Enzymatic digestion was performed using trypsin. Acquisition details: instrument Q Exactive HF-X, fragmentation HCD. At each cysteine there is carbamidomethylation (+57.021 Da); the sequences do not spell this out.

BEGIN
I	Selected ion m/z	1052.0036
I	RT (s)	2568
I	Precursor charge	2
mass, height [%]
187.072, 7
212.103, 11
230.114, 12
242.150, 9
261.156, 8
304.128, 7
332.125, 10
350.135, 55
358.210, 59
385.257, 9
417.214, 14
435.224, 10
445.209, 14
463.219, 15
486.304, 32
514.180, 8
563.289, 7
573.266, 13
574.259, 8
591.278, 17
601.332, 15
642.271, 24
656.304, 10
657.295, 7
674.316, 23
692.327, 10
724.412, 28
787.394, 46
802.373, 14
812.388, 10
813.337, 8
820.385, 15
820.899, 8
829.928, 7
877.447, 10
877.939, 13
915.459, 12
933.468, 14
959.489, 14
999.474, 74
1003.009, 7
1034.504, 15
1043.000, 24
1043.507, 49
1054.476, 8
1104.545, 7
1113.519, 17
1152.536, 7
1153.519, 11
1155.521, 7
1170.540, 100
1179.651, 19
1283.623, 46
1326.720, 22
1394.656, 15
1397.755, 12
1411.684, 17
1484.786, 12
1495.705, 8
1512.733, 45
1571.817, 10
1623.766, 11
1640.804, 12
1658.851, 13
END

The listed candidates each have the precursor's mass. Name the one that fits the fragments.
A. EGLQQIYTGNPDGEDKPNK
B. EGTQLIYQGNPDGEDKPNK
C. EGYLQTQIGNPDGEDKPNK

EGYLQTQIGNPDGEDKPNK, candidate C. Count of matched b and y ions: 11 for A, 11 for B and 21 for C.

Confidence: 99%
Marked peaks: {"y11": 1170.540, "y9": 999.474, "y3": 358.210, "b3": 350.135, "precursor-H2O++ M+1": 1043.507, "y12": 1283.623, "y7": 787.394, "y14": 1512.733, "y4": 486.304, "int(PDGEDK)": 642.271, "precursor-H2O++": 1043.000, "b6-H2O": 674.316, "y13": 1411.684, "y10": 1113.519, "b5": 591.278, "y13-NH3": 1394.656, "b4": 463.219, "b7": 820.385, "y5": 601.332, "b4-H2O": 445.209, "b8": 933.468, "b7-H2O": 802.373, "b5-H2O": 573.266, "y15": 1640.804, "b8-H2O": 915.459, "int(QT)": 230.114, "int(NP)": 212.103, "y11-NH3": 1153.519, "y15-NH3": 1623.766, "y15-NH3++": 812.388, "a4": 435.224, "b6": 692.327, "b3-H2O": 332.125, "y16++": 877.447, "int(LQ)": 242.150, "y2": 261.156, "y15++": 820.899, "int(PDGED)": 514.180, "y14-NH3": 1495.705, "b2": 187.072, "y11-H2O": 1152.536}
Likely co-fragmented peptide: VSTSASSSAFEPTKGPNAPLR, 2+, precursor 1052.54. Ions: y3 385.257, y7 724.412, b11 1054.476, y11 1179.651, y12 1326.720, y13 1397.755, y14 1484.786, y15 1571.817, y16 1658.851